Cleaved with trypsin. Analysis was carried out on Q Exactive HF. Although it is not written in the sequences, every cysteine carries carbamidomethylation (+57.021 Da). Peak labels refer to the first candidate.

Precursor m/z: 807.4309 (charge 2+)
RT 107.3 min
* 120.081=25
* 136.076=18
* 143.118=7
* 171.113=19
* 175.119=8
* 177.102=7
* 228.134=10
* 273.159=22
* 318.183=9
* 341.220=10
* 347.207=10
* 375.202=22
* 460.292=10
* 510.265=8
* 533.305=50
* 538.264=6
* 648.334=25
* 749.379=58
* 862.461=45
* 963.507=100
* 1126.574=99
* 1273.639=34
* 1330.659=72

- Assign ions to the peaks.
  y_1 +R 175.119 | y_5 533.305 | y_6 +D 648.334 | y_7 +T 749.379 | y_8 +L 862.461 | y_9 +T 963.507 | y_10 +Y 1126.574 | y_11 +F 1273.639 | y_12 +G 1330.659 | b_2 +LG 171.113 | b_4 +IG 341.220 | a_2 143.118 | internal GIG 228.134 | internal IGF 318.183 | internal GIGF 375.202 | imm. F 120.081 | imm. Y 136.076

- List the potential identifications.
  LGIGFYTLTDGSLTR (prob. 99%)

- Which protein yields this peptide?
  Aminopeptidase N (pepN, A0AAJ6ARN3, Microbacterium maritypicum), residues 488 to 502; number of other genes with the same peptide: 1.